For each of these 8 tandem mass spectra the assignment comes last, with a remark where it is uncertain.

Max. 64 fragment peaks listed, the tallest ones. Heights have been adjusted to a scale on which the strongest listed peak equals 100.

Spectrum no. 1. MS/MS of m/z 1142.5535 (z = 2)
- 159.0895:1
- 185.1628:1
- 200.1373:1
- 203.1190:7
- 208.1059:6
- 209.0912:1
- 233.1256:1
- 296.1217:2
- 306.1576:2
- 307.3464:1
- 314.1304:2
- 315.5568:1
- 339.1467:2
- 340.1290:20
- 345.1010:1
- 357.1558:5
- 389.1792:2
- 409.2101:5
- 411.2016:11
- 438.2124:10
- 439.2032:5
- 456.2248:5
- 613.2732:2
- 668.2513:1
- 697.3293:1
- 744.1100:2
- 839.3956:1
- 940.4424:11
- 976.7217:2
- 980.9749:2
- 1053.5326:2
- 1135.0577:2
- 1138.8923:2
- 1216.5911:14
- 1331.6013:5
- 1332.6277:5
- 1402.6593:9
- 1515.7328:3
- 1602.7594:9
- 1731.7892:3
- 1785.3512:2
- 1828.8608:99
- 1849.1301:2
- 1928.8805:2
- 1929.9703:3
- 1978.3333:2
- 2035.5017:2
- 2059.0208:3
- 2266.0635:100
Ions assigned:
306.1576	y2 +MR
697.3293	y5 +YVE
839.3956	y7 +AA
940.4424	y8 +T
1053.5326	y9 +I
1216.5911	y10 +Y
1331.6013	y11 +D
1402.6593	y12 +A
1515.7328	y13 +L
1602.7594	y14 +S
1731.7892	y15 +E
1828.8608	y16 +P
357.1558	b3 +QPM
456.2248	b4 +V
208.1059	b2-H2O
209.0912	b2-NH3
339.1467	b3-H2O
340.1290	b3-NH3
438.2124	b4-H2O
439.2032	b4-NH3
296.1217	internal PES-H2O
314.1304	internal PES
613.2732	internal PESLAD
Likeliest peptide: QPMVPESLADYITAAYVEMR
P(correct): 0.99
Close rivals: none in contention
Monoisotopic mass: 2283.0915 Da | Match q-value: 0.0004 | Precursor neutral mass: 2283.092 Da

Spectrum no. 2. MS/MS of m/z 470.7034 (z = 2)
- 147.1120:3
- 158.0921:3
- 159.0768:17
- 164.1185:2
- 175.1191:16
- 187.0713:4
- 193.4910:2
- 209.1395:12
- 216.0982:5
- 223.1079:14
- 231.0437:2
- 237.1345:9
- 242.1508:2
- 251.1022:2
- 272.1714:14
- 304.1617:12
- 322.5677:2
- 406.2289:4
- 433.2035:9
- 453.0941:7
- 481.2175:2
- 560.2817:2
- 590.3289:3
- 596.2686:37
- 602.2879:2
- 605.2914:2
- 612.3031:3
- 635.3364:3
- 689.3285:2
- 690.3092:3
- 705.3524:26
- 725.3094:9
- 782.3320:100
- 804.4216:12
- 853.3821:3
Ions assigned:
175.1191	y1 +R
304.1617	y2 +E
433.2035	y3 +E
596.2686	y4 +Y
725.3094	y5 +E
782.3320	y6 +G
159.0768	b2 +SA
216.0982	b3 +G
158.0921	y1-NH3
187.0713	internal GE
Likeliest peptide: SAGEYEER
P(correct): 0.99
Close rivals: none in contention
Monoisotopic mass: 939.3934 Da | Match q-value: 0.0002 | Precursor neutral mass: 939.392 Da

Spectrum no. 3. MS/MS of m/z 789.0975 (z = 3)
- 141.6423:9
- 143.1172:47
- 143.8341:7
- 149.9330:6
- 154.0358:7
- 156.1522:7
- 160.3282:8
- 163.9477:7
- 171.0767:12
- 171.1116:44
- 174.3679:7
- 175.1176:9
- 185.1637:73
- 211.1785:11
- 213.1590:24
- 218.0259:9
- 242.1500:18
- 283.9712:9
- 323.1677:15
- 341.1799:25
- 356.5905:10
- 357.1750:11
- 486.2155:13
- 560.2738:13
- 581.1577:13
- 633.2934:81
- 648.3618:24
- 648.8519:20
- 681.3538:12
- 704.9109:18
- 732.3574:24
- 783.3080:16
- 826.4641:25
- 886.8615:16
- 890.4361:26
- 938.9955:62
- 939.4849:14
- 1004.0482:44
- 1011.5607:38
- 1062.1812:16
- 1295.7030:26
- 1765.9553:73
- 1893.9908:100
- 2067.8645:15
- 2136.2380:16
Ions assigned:
1011.5607	y9
1295.7030	y12 +GVQ
648.3618	y12++
704.9109	y13++ +I
1765.9553	y16 +DIE
1893.9908	y17 +Q
1004.0482	y18++ +L
171.1116	b2 +GL
560.2738	y5-NH3
938.9955	y17-NH3++
341.1799	b4-H2O
939.4849	b9-H2O
143.1172	a2
242.1500	internal LQ
357.1750	internal LQD
486.2155	internal QDIE
Likeliest peptide: GLSTLQDIEIGVQHILADMIAK
P(correct): 0.90
Close rivals: none in contention
Monoisotopic mass: 2364.2723 Da | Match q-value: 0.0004 | Precursor neutral mass: 2364.271 Da

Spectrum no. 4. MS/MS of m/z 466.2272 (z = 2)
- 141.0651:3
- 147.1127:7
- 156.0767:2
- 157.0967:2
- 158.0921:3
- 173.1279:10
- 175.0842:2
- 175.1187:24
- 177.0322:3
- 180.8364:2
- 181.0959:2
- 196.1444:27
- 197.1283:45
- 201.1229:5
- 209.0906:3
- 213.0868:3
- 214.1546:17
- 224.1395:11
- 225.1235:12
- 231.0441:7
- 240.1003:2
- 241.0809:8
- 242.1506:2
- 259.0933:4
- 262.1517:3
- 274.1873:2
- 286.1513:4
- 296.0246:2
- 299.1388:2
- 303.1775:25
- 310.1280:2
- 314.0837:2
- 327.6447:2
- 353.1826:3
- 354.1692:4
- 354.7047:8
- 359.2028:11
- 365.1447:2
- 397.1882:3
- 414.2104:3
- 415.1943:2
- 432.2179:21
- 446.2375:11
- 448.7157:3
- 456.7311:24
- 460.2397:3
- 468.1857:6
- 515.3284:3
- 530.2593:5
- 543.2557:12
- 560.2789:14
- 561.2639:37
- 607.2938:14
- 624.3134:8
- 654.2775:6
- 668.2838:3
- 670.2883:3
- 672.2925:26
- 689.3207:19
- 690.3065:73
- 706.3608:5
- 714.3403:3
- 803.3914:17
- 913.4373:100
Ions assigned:
175.1187	y1 +R
303.1775	y2 +Q
432.2179	y3 +E
561.2639	y4 +E
690.3065	y5 +E
803.3914	y6 +L
242.1506	b2 +QL
158.0921	y1-NH3
286.1513	y2-NH3
414.2104	y3-H2O
415.1943	y3-NH3
543.2557	y4-H2O
672.2925	y5-H2O
224.1395	b2-H2O
225.1235	b2-NH3
353.1826	b3-H2O
354.1692	b3-NH3
214.1546	a2
241.0809	internal EE-H2O
259.0933	internal EE
Likeliest peptide: QLEEEQR
P(correct): 0.99
Close rivals: none in contention
Monoisotopic mass: 930.4407 Da | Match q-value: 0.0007 | Precursor neutral mass: 930.440 Da

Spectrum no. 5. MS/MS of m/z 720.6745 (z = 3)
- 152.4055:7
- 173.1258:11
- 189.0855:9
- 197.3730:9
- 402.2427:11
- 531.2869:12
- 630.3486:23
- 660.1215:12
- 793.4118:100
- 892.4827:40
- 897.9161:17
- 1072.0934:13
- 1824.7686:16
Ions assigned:
402.2427	y3 +NIR
531.2869	y4 +E
630.3486	y5 +V
793.4118	y6 +Y
892.4827	y7 +V
897.9161	y15-H2O++
173.1258	a2
Likeliest peptide: SIFNSAMQEMEVYVENIR
P(correct): 0.90
Close rivals: none in contention
Monoisotopic mass: 2159.0027 Da | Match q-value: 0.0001 | Precursor neutral mass: 2159.002 Da

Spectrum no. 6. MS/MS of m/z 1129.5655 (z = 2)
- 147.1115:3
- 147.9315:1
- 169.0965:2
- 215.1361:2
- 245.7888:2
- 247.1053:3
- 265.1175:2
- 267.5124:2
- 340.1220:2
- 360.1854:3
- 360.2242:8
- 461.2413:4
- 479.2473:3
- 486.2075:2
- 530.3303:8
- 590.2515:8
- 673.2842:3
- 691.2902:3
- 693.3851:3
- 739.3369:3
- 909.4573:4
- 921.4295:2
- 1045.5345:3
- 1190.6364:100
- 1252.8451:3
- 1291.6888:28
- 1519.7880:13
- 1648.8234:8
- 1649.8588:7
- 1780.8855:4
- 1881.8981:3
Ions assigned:
147.1115	y1 +K
360.2242	y3 +NV
530.3303	y5 +GI
693.3851	y6 +Y
909.4573	y8 +SE
1190.6364	y11 +PAL
1291.6888	y12 +T
1519.7880	y14 +DL
1648.8234	y15 +E
265.1175	b2 +YT
479.2473	b4 +LT
739.3369	b6 +ME
247.1053	b2-H2O
360.1854	b3-H2O
461.2413	b4-H2O
169.0965	internal PA
215.1361	internal TL
Likeliest peptide: YTLTMEDLTPALSEYGINVK
P(correct): 0.99
Close rivals: none in contention
Monoisotopic mass: 2257.1188 Da | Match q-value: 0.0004 | Precursor neutral mass: 2257.116 Da

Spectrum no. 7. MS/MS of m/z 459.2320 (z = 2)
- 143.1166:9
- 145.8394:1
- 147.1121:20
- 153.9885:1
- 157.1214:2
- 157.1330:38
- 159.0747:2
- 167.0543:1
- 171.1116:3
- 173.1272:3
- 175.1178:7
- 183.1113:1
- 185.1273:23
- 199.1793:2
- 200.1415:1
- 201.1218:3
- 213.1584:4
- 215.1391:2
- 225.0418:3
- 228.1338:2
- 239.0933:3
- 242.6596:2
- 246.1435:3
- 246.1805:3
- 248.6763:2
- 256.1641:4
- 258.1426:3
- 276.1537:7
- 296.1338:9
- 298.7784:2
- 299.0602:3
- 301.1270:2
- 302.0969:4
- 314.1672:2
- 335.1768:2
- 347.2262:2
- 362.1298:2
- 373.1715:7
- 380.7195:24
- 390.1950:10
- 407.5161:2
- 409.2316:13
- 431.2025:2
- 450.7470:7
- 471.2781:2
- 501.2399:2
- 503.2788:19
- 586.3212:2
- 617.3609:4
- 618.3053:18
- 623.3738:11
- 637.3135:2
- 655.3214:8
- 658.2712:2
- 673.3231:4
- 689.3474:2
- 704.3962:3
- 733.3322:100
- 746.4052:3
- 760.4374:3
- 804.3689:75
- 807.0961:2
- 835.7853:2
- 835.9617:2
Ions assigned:
147.1121	y1 +K
276.1537	y2 +E
390.1950	y3 +N
503.2788	y4 +L
618.3053	y5 +D
733.3322	y6 +D
804.3689	y7 +A
185.1273	b2 +LA
258.1426	y2-H2O
373.1715	y3-NH3
157.1330	a2
228.1338	internal LN
302.0969	internal ADD
Likeliest peptide: LADDLNEK
P(correct): 0.99
Close rivals: none in contention
Monoisotopic mass: 916.4502 Da | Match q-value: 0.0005 | Precursor neutral mass: 916.449 Da

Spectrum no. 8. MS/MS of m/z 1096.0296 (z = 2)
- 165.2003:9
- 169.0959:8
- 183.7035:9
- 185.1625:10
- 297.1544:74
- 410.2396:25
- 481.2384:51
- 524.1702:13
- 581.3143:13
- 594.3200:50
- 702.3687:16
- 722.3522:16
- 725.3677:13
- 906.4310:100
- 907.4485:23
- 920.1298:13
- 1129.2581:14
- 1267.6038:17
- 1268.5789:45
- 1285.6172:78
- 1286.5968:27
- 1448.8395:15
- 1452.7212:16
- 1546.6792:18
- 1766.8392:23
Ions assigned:
1285.6172	y12
906.4310	b8
1267.6038	y12-H2O
Likeliest peptide: ILQDFSSDPSSNLSSHSLEK
P(correct): 0.60
Close rivals: none in contention
Precursor neutral mass: 2190.045 Da

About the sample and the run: The analysed material came from Homo sapiens. Peptides were produced with trypsin as the protease. MS/MS acquired on Q Exactive. Where isotope peaks gave a fragment's charge, it was converted to its singly charged m/z.